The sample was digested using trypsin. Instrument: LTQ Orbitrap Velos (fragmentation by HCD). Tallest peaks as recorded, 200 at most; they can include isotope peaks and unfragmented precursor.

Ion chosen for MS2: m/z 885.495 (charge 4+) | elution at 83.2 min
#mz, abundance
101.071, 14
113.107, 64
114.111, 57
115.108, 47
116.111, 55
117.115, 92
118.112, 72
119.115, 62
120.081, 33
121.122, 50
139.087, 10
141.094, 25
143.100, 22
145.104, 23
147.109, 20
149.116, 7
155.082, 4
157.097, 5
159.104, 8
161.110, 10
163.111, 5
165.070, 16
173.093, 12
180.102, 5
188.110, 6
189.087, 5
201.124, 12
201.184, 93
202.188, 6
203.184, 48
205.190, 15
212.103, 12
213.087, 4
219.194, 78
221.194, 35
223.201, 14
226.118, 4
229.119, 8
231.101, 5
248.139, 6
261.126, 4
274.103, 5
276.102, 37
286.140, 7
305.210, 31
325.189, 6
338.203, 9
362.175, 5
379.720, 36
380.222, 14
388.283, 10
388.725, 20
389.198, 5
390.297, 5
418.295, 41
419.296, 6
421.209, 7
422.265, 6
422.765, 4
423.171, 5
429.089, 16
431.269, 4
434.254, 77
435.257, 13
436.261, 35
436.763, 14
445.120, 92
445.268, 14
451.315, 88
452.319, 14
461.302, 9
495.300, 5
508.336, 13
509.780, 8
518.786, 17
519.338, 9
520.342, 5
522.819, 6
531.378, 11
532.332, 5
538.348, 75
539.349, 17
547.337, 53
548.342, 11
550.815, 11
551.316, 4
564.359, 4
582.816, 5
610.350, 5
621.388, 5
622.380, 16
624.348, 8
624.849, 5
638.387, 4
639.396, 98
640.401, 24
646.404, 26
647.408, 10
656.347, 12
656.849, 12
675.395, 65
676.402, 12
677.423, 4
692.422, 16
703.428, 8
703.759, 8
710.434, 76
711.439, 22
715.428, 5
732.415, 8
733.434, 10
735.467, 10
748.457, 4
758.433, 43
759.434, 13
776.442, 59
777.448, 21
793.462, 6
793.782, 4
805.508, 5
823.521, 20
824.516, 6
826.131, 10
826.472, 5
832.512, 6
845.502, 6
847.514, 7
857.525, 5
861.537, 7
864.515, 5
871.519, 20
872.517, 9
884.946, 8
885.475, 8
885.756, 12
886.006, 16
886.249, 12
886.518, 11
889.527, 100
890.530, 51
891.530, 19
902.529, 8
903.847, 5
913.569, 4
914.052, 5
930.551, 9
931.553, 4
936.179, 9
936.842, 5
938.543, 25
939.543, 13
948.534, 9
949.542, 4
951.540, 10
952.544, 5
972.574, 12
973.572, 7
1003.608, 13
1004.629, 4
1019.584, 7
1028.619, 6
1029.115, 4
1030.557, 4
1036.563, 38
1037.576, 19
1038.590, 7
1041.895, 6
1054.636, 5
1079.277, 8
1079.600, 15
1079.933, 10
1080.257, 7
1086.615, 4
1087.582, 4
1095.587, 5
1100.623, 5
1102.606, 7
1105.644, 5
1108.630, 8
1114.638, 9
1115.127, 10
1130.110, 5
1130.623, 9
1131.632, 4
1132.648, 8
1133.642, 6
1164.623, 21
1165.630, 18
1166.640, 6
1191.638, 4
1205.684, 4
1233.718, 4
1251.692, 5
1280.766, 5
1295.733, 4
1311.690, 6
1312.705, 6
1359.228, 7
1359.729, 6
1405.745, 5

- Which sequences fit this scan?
  (+304.21)-EIQTLM(+15.99)QFGDTEIK(+304.21)ATAVDIATSK(+304.21)
Assignment confidence: fairly confident, 90%
Other candidates: nothing close

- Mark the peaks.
  b5 at 889.53 | y3 at 639.40 | reporter ion at 117.12 | y1 at 451.32 | b1 at 434.25 | y4 at 710.43 | y2 at 538.35 | reporter ion at 118.11 | b3 at 675.40 | reporter ion at 113.11 | reporter ion at 119.12 | b4 at 776.44 | reporter ion at 114.11 | reporter ion at 116.11 | b2 at 547.34 | b5 isotope at 890.53 | reporter ion at 121.12 | reporter ion at 115.11 | b4-H2O at 758.43 | b6 at 1036.56 | internal M(+15.99)Q at 276.10 | cleaved tag at 305.21 | y6 at 938.54 | y3 isotope at 640.40 | y4 isotope at 711.44 | b4 isotope at 777.45 | b7 at 1164.62 | y5 at 823.52 | b5-H2O at 871.52 | b6 isotope at 1037.58 | b5 2nd isotope at 891.53 | b7 isotope at 1165.63 | y2 isotope at 539.35 | y4-H2O at 692.42 | Imm-Q at 101.07 | y1 isotope at 452.32 | b1 isotope at 435.26 | b4-H2O isotope at 759.43 | y6 isotope at 939.54 | b3 isotope at 676.40 | internal AT at 173.09 | internal DI-CO at 201.12 | b6-CH4SO at 972.57 | b2 isotope at 548.34 | y16 2+ isotope at 1115.13 | b5-H2O isotope at 872.52 | a2 at 519.34 | b14 2+ isotope at 1130.62 | y16 2+ at 1114.64 | internal DI at 229.12 | a5 at 861.54 | b6 2nd isotope at 1038.59 | b6-CH4SO isotope at 973.57 | internal AVD at 286.14 | b7 2nd isotope at 1166.64 | b8 isotope at 1312.71 | y5 isotope at 824.52 | b8 at 1311.69 | y2-H2O at 520.34 | b14 2+ at 1130.11 | y3-H2O at 621.39 | b7-CH4SO at 1100.62 | internal GDT at 274.10 | internal TLM(+15.99) at 362.18 | y5-H2O at 805.51 | internal M(+15.99)QF at 423.17 | internal TE at 231.10 | internal TS at 189.09 | internal LM(+15.99) at 261.13 | internal AT-H2O at 155.08 | a4 at 748.46 | internal TE-H2O at 213.09 | y12 2+ at 913.57

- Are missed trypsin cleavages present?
  No cut occurred after K14, so the count is 1.

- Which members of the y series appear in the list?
  y1, y2, y3, y4, y5, y6, y12 and y16.